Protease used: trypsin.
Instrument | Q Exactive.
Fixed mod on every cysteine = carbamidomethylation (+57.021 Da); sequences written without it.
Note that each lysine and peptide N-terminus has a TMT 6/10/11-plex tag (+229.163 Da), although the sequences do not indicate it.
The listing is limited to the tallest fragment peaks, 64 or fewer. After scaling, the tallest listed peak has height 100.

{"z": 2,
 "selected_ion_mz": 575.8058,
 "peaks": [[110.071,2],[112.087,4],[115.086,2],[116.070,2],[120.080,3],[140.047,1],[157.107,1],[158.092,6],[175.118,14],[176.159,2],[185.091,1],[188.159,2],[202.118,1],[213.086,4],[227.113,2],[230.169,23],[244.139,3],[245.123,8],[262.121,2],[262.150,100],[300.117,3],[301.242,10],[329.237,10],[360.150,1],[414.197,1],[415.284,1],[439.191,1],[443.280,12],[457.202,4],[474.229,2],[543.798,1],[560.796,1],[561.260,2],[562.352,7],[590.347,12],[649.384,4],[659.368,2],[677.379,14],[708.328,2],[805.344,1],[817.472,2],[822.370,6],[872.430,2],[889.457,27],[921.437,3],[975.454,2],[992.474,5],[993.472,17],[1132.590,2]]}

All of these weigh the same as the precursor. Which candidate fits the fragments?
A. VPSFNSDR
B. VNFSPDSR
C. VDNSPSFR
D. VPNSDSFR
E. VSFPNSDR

Which one? B, VNFSPDSR.

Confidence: confident, 99%
Explained peaks: 112.087 R-NH3 immonium, 120.080 F immonium, 157.107 y(1)-H2O, 158.092 y(1)-NH3, 175.118 y(1), 185.091 internal-SP, 213.086 internal-PD, 230.169 intact tag, 244.139 y(2)-H2O, 245.123 y(2)-NH3, 262.150 y(2), 300.117 internal-SPD, 301.242 a(1), 329.237 b(1), 360.150 y(3)-NH3, 415.284 a(2), 443.280 b(2), 457.202 y(4)-NH3, 474.229 y(4), 561.260 y(5), 562.352 a(3), 590.347 b(3), 649.384 a(4), 659.368 b(4)-H2O, 677.379 b(4), 708.328 y(6), 805.344 y(7)-NH3, 822.370 y(7), 872.430 b(6)-NH3, 889.457 b(6)